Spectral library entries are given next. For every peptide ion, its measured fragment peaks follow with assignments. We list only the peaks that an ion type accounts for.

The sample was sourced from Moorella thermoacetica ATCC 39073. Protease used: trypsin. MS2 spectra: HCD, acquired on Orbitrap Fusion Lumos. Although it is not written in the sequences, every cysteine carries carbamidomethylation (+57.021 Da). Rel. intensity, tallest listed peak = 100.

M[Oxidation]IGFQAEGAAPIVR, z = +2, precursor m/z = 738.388
883.501, 100 y9
233.132, 91 a2
1215.650, 76 y12
683.421, 76 y7
812.464, 61 y8
1011.560, 55 y10
261.127, 55 b2
318.148, 47 b3
484.325, 37 y4
175.119, 29 y1
1158.633, 28 y11
994.537, 23 y10-NH3
555.362, 21 y5
467.298, 18 y4-NH3
437.221, 15 a4
254.150, 15 b3-CH4SO
626.395, 13 y6
1198.621, 10 y12-NH3
993.545, 9 y10-H2O
333.156, 9 internal GFQ
197.129, 9 b2-CH4SO
120.081, 8 F immonium
465.220, 8 b4
497.276, 8 y10-H2O(2+)
274.188, 6 y2
794.452, 6 y8-H2O
257.161, 6 y2-NH3
404.190, 5 internal GFQA
171.113, 5 internal IG
401.216, 5 b4-CH4SO
276.134, 5 internal FQ
143.118, 4 internal IG-CO
600.316, 4 b6-CH4SO
187.072, 3 internal EG
Confidence: 99%

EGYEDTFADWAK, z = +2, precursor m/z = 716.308
136.076, 100 Y immonium
953.438, 34 y8
838.412, 24 y7
404.230, 24 y3
737.365, 22 y6
590.295, 22 y5
1082.476, 18 y9
519.256, 17 y4
218.150, 15 y2
159.092, 15 W immonium
293.114, 15 internal YE
302.114, 13 internal DW
147.113, 10 y1
187.071, 10 b2
332.124, 10 b3-H2O
193.097, 10 internal GY-CO
265.119, 9 internal YE-CO
1064.471, 9 y9-H2O
169.061, 8 b2-H2O
129.102, 7 y1-H2O
120.081, 7 F immonium
935.427, 6 y8-H2O
435.187, 6 internal DTFA
130.087, 6 y1-NH3
677.241, 5 b6-H2O
373.150, 5 internal ADW
334.141, 5 internal FAD
350.138, 5 b3
201.124, 5 y2-NH3
408.141, 5 internal YED
217.083, 4 internal DT
461.163, 4 b4-H2O
936.418, 4 y8-NH3
221.093, 3 internal GY
Confidence: 99%

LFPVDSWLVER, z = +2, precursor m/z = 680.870
904.454, 100 y7
1100.576, 89 y9
550.791, 53 y9(2+)
169.134, 45 internal PV-CO
1003.522, 37 y8
233.165, 37 a2
789.426, 36 y6
120.081, 27 F immonium
175.119, 19 y1
197.128, 18 internal PV
702.396, 15 y5
159.092, 14 W immonium
312.155, 14 internal PVD
516.316, 13 y4
261.159, 10 b2
304.162, 5 y2
399.190, 5 internal PVDS
541.784, 5 y9-H2O(2+)
158.093, 3 y1-NH3
624.326, 3 y10(2+)
585.268, 3 internal PVDSW
Confidence: 99%